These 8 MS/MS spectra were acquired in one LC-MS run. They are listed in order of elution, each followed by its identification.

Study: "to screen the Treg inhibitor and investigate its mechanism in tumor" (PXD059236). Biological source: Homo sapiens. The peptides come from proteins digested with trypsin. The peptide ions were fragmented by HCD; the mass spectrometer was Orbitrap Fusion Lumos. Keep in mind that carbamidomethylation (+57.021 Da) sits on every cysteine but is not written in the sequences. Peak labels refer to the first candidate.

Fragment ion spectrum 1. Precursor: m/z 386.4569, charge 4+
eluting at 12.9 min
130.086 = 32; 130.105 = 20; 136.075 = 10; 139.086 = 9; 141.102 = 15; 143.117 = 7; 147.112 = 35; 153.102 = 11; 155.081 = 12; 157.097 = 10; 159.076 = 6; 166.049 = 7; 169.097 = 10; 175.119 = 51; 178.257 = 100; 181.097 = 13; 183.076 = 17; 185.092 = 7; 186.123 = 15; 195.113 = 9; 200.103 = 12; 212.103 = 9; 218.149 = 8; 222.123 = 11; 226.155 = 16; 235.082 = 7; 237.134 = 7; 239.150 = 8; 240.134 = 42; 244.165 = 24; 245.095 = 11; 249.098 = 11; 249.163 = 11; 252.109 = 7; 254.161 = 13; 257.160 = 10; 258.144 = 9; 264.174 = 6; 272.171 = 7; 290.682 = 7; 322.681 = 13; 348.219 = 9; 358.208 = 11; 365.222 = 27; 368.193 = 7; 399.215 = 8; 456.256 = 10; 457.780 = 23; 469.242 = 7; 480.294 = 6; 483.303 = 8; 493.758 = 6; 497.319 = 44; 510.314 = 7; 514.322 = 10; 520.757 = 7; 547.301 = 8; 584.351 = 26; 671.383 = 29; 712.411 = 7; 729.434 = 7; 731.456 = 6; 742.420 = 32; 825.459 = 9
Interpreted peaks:
147.112: y1
244.165: y2
497.319: y4
249.163: y4++
584.351: y5
671.383: y6
742.420: y7
493.758: y9++
200.103: b2
456.256: b4
130.086: y1-NH3
226.155: y2-H2O
480.294: y4-NH3
825.459: y8-CH4SO
183.076: b2-NH3
358.208: int KQT
Best hit: AQKQTPM[+15.9949]ASSPRPK
Probability: 99%
Close rivals: nothing close
Elemental formula: C64H111N21O21S | Protein: Heterochromatin protein 1-binding protein 3 (HP1BP3, Q5SSJ5)

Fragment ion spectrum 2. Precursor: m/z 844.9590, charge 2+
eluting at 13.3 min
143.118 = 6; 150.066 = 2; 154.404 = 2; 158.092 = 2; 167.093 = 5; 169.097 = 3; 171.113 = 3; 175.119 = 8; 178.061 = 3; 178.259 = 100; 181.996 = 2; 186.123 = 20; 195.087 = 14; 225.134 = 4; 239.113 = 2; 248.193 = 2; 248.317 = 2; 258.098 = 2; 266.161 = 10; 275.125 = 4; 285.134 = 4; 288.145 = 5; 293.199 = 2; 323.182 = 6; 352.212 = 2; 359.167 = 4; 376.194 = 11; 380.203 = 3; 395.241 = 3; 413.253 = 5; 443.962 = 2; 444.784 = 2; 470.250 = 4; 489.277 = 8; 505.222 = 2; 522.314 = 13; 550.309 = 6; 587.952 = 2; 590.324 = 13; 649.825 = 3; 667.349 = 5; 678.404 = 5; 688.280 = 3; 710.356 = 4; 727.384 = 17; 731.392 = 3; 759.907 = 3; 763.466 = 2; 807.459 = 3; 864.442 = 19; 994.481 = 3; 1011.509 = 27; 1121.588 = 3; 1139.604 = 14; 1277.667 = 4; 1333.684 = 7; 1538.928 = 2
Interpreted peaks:
175.119: y1
376.194: y4
489.277: y5
590.324: y6
727.384: y7
864.442: y8
1011.509: y9
1139.604: y10
1333.684: y12
667.349: y12++
731.392: y13++
759.907: y14++
171.113: b2
413.253: b5
550.309: b6
678.404: b7
158.092: y1-NH3
359.167: y4-NH3
710.356: y7-NH3
994.481: y9-NH3
1121.588: y10-H2O
395.241: b5-H2O
807.459: b8-H2O
143.118: a2
522.314: a6
167.093: int GH-CO
186.123: int GK
195.087: int GH
239.113: int HT
266.161: int HK
275.125: int HH
285.134: int FH
323.182: int KGH
380.203: int GKGH
470.250: int GHKF
Best hit: GLGKGHKFHHTIGGSR
Probability: 99%
Close rivals: nothing close
Elemental formula: C74H117N27O19 | Protein: Large ribosomal subunit protein eL15 (RPL15, P61313)

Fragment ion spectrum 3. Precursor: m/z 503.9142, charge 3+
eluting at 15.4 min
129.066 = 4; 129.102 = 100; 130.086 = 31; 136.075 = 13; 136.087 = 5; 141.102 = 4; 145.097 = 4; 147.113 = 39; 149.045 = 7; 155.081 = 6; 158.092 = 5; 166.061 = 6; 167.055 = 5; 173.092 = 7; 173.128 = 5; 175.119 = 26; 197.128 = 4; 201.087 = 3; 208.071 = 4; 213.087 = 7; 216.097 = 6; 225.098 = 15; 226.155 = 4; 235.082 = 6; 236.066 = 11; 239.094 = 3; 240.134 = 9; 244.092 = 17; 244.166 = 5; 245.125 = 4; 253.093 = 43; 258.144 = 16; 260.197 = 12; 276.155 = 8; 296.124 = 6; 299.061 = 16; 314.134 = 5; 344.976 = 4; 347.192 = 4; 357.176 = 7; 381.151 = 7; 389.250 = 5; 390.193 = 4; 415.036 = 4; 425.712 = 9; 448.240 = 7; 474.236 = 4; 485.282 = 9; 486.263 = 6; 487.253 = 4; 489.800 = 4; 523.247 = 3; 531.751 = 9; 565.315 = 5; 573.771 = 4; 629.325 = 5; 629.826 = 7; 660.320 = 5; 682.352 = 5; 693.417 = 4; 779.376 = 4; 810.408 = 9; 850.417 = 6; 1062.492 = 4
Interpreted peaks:
147.113: y1
276.155: y2
347.192: y3
448.240: y4
660.320: y6
629.325: y11++
253.093: b2
381.151: b3
779.376: b6
390.193: b6++
850.417: b7
425.712: b7++
474.236: b8++
1062.492: b9
531.751: b9++
129.102: y1-H2O
130.086: y1-NH3
258.144: y2-H2O
357.176: y7-H2O++
235.082: b2-H2O
225.098: a2
296.124: int PDT-H2O
314.134: int PDT
629.826: y11++ iso1
Best hit: DHQLREAPDTAEK
Probability: 99%
Close rivals: nothing close
Elemental formula: C62H100N20O24 | Protein: Coiled-coil domain-containing protein 124 (CCDC124, Q96CT7)

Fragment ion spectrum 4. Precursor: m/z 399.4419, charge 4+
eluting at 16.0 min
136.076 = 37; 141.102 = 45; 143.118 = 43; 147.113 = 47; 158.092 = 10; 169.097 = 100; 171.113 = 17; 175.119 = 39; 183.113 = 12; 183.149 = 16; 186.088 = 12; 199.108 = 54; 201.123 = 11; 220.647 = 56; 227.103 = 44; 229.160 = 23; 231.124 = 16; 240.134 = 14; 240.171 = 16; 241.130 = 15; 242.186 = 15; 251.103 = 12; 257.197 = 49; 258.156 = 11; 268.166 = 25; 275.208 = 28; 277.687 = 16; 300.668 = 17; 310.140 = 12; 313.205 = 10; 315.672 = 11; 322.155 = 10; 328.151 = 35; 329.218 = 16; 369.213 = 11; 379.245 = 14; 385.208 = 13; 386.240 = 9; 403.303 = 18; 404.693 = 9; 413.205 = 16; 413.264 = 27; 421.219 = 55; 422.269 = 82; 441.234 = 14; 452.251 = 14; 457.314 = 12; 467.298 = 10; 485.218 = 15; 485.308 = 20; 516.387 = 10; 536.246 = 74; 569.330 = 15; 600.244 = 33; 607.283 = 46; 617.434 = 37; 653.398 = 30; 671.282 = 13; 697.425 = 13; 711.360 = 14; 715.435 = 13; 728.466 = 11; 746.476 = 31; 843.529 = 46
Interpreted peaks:
175.119: y1
322.155: y2
485.218: y3
600.244: y4
671.282: y5
379.245: b3
711.360: b6
413.205: b7++
158.092: y1-NH3
258.156: y2-CH4SO
421.219: y3-CH4SO
536.246: y4-CH4SO
607.283: y5-CH4SO
404.693: b7-NH3++
136.076: imm. Y
Best hit: KHIM[+15.9949]GQNVADYM[+15.9949]R
Probability: 90%
Close rivals: nothing close
Elemental formula: C66H107N21O21S2 | Protein: Large ribosomal subunit protein uL18 (RPL5, P46777)

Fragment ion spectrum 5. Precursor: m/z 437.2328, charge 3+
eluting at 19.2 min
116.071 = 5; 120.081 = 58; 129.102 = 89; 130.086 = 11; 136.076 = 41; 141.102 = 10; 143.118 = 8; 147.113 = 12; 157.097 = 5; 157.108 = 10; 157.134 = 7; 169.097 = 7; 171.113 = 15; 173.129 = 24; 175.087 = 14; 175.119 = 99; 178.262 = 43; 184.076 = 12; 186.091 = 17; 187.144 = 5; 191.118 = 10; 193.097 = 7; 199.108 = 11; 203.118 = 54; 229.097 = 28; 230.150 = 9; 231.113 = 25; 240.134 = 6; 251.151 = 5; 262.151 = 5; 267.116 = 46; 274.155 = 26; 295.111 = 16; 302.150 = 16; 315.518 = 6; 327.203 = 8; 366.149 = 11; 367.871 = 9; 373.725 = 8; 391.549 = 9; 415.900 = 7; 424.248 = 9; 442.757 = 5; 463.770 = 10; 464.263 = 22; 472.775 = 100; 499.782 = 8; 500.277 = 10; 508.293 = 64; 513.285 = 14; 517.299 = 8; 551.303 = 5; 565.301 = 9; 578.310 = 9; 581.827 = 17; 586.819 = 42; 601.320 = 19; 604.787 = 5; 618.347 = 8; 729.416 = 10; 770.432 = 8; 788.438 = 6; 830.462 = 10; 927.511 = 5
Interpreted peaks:
175.119: y1
517.299: y3
618.347: y4
373.725: y5++
424.248: y6++
472.775: y7++
315.518: y7+++
508.293: y8++
581.827: y9++
295.111: b2
366.149: b3
157.108: y1-H2O
500.277: y3-NH3
601.320: y4-NH3
729.416: y5-NH3
830.462: y6-NH3
927.511: y7-NH3
463.770: y7-H2O++
464.263: y7-NH3++
499.782: y8-NH3++
231.113: b2-CH4SO
302.150: b3-CH4SO
267.116: a2
415.900: parent-CH4SO+++
141.102: int AP-CO
169.097: int AP
171.113: int PT-CO
199.108: int PT
230.150: int TK
327.203: int PTK
770.432: int PTKTWR
120.081: imm. F
Best hit: M[+15.9949]FAPTKTWRR
Probability: 99%
Close rivals: nothing close
Elemental formula: C59H92N18O14S | Protein: Large ribosomal subunit protein uL4 (RPL4, P36578)

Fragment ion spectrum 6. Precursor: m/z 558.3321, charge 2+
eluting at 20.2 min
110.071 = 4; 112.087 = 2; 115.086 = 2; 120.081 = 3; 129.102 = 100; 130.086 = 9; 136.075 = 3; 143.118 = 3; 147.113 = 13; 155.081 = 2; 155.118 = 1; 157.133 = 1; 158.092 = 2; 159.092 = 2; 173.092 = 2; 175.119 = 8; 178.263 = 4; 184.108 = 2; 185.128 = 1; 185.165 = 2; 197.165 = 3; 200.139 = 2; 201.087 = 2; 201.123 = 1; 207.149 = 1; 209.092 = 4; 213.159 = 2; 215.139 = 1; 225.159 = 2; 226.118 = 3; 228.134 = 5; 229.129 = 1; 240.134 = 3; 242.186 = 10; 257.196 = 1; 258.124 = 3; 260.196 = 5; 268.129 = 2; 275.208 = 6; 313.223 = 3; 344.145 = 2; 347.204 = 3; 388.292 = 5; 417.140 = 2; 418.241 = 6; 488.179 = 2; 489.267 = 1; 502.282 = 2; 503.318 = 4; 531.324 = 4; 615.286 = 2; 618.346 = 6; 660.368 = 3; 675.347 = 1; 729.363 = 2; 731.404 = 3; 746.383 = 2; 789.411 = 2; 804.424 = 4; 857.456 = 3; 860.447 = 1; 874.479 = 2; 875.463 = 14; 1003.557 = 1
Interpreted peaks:
147.113: y1
275.208: y2
388.292: y3
503.318: y4
874.479: y7
242.186: b2
313.223: b3
129.102: y1-H2O
130.086: y1-NH3
257.196: y2-H2O
857.456: y7-NH3
225.159: b2-NH3
159.092: imm. W
Best hit: LKAWNDIKK
Probability: 90%
Close rivals: nothing close
Elemental formula: C52H86N14O13

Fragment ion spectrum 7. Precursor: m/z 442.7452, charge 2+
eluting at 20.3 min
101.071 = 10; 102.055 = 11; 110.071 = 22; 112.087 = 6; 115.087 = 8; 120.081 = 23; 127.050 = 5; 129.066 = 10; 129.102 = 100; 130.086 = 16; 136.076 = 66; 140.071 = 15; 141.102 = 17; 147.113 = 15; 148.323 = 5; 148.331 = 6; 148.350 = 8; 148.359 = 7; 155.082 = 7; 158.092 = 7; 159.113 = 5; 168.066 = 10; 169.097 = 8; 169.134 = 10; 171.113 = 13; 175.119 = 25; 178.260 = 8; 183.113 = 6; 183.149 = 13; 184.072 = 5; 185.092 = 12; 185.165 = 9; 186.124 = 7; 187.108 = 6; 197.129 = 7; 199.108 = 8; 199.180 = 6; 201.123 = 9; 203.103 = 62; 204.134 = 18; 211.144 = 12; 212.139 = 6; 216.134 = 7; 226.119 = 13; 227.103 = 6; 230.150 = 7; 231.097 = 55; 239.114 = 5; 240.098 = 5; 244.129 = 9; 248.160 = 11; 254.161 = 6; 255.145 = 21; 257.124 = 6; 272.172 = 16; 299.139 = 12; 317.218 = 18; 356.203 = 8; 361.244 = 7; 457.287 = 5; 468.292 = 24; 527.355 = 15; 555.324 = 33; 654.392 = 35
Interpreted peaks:
175.119: y1
272.172: y2
468.292: y4
555.324: y5
654.392: y6
231.097: b2
158.092: y1-NH3
254.161: y2-H2O
255.145: y2-NH3
203.103: a2
102.055: imm. E
112.087: imm. R-NH3
Best hit: TEVSPVPR
Probability: 99%
Close rivals: nothing close
Elemental formula: C38H65N11O13 | Protein: Ribosomal RNA-processing protein 8 (RRP8, O43159)

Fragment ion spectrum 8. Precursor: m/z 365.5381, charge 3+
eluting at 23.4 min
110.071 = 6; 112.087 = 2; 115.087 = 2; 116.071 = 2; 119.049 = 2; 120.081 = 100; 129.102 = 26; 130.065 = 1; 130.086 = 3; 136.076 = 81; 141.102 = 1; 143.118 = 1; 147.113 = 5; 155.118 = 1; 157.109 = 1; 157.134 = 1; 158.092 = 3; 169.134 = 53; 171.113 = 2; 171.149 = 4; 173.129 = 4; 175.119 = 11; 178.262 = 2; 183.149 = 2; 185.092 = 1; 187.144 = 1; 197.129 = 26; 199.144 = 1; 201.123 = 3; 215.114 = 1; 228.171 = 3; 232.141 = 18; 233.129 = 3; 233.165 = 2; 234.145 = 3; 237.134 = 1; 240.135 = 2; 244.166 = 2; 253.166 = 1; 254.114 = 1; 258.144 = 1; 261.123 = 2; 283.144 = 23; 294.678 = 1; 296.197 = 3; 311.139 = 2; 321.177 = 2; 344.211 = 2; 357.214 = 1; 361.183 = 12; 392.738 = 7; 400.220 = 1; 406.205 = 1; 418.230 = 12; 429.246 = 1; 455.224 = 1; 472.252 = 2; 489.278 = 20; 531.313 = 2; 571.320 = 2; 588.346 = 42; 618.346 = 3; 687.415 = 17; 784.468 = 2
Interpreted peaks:
175.119: y1
232.141: y2
361.183: y3
489.278: y4
588.346: y5
294.678: y5++
687.415: y6
344.211: y6++
784.468: y7
392.738: y7++
311.139: b2
157.109: y1-H2O
158.092: y1-NH3
215.114: y2-NH3
472.252: y4-NH3
571.320: y5-NH3
283.144: a2
169.134: int PV-CO
171.149: int VV-CO
197.129: int PV
199.144: int VV
228.171: int VK
233.129: int YP-CO
240.135: int KE-H2O
258.144: int KE
261.123: int YP
296.197: int PVV
357.214: int VKE
112.087: imm. R-NH3
120.081: imm. F
136.076: imm. Y
Best hit: FYPVVKEGR
Probability: 99%
Close rivals: nothing close
Elemental formula: C52H79N13O13 | Protein: La-related protein 1 (LARP1, Q6PKG0)